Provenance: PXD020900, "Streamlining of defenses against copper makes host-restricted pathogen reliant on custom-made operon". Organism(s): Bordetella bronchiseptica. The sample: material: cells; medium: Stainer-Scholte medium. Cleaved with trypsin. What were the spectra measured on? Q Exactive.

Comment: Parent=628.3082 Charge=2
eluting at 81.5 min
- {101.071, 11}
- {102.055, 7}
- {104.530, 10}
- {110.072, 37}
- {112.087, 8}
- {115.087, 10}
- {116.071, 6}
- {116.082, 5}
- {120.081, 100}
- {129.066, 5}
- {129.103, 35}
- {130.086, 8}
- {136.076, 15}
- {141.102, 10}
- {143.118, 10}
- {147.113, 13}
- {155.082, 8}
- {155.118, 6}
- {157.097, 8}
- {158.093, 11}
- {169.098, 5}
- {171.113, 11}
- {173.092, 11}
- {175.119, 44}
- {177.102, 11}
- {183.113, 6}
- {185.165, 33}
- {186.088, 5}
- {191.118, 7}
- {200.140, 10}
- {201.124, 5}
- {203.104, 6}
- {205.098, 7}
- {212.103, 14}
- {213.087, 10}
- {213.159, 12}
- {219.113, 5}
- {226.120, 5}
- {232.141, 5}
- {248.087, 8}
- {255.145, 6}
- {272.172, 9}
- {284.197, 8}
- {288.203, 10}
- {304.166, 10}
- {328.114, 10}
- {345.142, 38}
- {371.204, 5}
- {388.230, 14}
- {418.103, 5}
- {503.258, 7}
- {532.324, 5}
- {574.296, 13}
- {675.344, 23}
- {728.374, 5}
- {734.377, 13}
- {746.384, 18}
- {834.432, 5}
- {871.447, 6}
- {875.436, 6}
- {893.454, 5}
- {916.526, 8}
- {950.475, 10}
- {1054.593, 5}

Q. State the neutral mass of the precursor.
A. Result 1254.602 Da; calc: (m/z − 1.00728) × 2.

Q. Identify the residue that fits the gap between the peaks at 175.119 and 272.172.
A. Gap: 97.053 | Match: proline (P) | Residue mass: 97.053

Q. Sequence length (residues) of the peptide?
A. A total of 11 residues.

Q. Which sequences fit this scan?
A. APDTHSDFIPR
Certainty: 99%

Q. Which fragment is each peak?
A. immonium H (110.072), immonium R-NH3 (112.087), immonium F (120.081), a2 (141.102), y1-NH3 (158.093), b2 (169.098), y1 (175.119), y2-NH3 (255.145), y2 (272.172), y4 (532.324), y6 (734.377), y7 (871.447)